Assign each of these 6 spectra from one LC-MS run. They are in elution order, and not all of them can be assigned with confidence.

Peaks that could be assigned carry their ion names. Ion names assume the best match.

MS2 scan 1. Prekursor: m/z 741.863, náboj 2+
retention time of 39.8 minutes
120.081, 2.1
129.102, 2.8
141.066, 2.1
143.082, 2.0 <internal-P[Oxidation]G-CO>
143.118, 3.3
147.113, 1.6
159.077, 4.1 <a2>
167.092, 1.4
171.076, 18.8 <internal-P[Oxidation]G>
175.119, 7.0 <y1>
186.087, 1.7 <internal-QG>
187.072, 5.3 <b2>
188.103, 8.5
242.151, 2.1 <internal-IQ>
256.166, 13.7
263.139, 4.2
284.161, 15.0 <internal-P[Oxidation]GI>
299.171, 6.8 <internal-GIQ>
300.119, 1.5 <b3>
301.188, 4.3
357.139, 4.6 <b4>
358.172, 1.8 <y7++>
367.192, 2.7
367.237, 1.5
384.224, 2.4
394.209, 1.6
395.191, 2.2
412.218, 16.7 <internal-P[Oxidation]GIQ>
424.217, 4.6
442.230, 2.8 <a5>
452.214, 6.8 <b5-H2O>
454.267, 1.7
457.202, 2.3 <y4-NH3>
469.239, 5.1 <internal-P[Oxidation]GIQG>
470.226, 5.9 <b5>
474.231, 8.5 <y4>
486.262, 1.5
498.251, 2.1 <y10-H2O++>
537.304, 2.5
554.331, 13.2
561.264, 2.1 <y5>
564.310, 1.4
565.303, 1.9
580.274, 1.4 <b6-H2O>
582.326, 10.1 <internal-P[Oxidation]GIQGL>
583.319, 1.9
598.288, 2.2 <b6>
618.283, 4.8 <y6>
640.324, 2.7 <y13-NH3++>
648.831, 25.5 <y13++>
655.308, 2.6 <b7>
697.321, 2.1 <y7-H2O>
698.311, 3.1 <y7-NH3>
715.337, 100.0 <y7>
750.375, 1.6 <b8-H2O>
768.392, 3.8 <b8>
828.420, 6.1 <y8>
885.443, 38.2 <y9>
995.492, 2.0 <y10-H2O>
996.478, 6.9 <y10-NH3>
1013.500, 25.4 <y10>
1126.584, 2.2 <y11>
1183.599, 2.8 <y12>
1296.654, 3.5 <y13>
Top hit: GEP[Oxidation]GIQGLPGSP[Oxidation]GER
P(correct): 0.75

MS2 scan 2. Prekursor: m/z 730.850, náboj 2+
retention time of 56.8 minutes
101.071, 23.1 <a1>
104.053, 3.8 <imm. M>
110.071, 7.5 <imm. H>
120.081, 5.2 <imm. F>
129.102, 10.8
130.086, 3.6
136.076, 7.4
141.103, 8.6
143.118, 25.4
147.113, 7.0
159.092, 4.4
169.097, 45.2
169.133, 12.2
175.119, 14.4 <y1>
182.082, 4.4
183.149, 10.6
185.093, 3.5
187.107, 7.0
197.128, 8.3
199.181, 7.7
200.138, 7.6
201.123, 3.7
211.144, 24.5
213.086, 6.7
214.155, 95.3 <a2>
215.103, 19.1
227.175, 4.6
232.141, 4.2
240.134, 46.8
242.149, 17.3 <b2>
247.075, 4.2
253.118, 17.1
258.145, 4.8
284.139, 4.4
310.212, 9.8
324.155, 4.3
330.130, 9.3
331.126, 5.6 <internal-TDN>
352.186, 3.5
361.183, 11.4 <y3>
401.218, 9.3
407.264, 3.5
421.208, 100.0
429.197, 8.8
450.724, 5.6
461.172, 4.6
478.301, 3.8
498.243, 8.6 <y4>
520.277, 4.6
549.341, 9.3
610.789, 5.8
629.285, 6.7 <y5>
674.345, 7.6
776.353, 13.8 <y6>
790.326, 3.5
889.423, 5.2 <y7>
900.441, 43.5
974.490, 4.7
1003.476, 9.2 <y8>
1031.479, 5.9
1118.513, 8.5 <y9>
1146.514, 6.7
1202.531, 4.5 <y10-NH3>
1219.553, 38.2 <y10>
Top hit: [Carbamidomethyl]-AITDNLFMHGER
P(correct): 0.50

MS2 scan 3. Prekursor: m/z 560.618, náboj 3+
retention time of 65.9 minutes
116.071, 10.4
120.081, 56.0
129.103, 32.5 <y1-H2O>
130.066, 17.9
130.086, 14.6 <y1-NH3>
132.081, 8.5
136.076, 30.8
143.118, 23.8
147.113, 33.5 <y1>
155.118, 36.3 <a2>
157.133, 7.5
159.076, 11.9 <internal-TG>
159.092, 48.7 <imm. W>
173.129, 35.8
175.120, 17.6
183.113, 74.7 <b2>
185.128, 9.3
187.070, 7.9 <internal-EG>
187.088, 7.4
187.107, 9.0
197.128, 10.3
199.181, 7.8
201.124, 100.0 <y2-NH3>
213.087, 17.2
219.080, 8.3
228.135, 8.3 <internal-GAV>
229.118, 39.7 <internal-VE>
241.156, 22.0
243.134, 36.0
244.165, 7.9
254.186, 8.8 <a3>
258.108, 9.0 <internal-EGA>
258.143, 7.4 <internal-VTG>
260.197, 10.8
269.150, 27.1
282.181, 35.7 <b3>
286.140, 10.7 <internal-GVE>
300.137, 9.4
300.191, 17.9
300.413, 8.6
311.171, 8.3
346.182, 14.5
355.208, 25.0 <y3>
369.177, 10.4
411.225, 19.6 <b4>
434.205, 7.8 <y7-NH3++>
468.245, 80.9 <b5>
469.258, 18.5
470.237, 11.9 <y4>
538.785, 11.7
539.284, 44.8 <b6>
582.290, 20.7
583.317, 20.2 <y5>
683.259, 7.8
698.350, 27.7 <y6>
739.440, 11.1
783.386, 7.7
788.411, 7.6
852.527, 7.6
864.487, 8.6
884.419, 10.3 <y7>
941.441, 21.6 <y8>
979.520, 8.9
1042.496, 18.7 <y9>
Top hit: [Delta:H(2)C(2)]-VGVEGAVTGWDLDHAK
P(correct): 0.90
Share of listed intensity explained: 58% | Cleavages seen: 13 of 15

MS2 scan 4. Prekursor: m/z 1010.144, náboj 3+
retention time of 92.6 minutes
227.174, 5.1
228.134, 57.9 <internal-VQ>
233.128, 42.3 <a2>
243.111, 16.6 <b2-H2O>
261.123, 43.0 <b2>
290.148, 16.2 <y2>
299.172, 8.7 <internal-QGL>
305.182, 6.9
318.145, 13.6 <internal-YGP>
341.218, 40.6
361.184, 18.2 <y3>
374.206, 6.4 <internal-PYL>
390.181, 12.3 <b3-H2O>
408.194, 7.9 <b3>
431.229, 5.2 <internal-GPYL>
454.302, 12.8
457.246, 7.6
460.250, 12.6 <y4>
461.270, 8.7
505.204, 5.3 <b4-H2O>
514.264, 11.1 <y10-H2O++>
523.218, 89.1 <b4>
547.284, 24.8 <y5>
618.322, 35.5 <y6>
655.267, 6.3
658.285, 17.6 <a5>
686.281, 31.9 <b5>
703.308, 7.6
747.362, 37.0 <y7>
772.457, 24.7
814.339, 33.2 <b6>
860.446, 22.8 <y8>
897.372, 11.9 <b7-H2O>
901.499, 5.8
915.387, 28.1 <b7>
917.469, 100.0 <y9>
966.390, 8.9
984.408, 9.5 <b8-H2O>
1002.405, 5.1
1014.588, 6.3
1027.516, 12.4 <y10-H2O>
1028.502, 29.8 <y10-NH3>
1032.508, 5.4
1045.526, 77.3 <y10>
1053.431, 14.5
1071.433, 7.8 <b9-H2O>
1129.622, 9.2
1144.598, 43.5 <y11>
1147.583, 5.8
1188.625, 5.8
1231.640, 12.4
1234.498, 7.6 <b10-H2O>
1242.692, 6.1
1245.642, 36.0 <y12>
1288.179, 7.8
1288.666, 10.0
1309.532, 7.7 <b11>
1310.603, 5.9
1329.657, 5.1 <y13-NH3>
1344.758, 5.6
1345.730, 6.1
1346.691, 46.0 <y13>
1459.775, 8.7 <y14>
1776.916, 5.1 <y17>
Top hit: [Delta:H(2)C(2)]-FSFDYQTSSYGPYLTTVQGLEASVADR
P(correct): 0.85
Share of listed intensity explained: 81% | Cleavages seen: 21 of 26

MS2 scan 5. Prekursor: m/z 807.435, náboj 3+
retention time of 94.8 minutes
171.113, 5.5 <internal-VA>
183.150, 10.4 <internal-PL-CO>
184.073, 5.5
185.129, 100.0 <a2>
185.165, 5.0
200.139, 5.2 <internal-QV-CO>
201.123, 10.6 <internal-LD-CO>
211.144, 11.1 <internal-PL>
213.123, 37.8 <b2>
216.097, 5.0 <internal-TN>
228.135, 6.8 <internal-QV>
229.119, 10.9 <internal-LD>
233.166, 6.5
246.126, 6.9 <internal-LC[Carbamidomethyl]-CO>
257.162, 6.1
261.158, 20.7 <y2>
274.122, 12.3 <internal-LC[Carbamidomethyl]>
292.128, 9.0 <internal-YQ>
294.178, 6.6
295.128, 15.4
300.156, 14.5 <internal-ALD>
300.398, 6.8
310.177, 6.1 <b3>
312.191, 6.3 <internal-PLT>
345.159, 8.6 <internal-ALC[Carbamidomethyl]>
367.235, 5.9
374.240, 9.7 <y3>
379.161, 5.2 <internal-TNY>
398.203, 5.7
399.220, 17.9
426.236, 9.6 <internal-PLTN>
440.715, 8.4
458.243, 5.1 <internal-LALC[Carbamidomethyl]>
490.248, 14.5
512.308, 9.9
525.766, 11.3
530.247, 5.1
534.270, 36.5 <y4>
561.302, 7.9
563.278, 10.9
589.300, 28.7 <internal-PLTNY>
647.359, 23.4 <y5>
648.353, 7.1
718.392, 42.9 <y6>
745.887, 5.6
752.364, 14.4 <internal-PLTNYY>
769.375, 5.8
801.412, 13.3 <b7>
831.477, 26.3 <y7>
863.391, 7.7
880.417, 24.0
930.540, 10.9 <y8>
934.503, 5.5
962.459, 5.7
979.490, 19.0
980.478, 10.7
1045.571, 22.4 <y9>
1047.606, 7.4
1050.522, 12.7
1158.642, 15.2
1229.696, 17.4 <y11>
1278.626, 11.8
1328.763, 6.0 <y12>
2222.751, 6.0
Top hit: [Delta:H(2)C(2)]-SVPLTNYYQVALDVLALC[Carbamidomethyl]INK
P(correct): 0.85
Share of listed intensity explained: 66% | Cleavages seen: 13 of 20

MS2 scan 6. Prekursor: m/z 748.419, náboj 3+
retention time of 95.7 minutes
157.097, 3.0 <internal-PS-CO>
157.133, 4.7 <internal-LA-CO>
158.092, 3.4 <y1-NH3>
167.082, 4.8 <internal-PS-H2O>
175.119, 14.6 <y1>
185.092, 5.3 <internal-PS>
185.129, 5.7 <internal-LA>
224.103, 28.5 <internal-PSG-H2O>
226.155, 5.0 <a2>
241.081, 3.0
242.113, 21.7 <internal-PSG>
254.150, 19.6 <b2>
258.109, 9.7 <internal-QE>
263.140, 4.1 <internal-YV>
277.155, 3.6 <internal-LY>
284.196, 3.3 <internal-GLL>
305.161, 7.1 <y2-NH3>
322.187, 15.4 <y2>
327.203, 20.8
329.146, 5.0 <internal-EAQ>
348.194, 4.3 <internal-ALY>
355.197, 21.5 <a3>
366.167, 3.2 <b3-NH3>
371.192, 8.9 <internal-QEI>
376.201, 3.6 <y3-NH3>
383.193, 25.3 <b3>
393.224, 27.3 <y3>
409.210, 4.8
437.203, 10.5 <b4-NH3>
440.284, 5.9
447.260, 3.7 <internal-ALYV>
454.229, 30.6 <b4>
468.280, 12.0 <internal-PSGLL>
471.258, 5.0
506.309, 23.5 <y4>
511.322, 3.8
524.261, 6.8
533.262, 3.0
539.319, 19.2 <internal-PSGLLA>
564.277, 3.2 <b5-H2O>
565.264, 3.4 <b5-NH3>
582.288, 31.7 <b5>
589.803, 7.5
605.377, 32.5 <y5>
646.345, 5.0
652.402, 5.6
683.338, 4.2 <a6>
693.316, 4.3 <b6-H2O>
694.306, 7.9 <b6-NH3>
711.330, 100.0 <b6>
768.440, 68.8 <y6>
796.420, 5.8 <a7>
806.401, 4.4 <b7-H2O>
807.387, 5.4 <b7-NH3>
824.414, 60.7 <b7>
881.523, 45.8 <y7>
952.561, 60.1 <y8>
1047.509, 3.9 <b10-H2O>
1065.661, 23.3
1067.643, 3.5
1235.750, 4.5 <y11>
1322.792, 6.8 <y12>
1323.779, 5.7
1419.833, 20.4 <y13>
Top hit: [Delta:H(2)C(2)]-LNEAQEIPSGLLALYVLAFR
P(correct): 0.55

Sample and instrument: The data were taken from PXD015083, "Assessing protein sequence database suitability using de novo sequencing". The study evaluates automated de novo peptide sequencing as a way to judge whether tandem mass spectra contain peptide spectra and whether a protein sequence database suits a sample from unsequenced species or mixed communities. Various samples were analysed, including human cells, nematodes, insects, cave bear bone, fish hydrogel and glacial silt; this run is the ampullae of Lorenzini hydrogel from a little skate. Sample conditions: organism: Leucoraja erinacea (little skate); material: ampullae of Lorenzini hydrogel; extract: tryptic digest, MCX solid phase extraction. Cleaved with trypsin. The spectra were recorded with HCD fragmentation.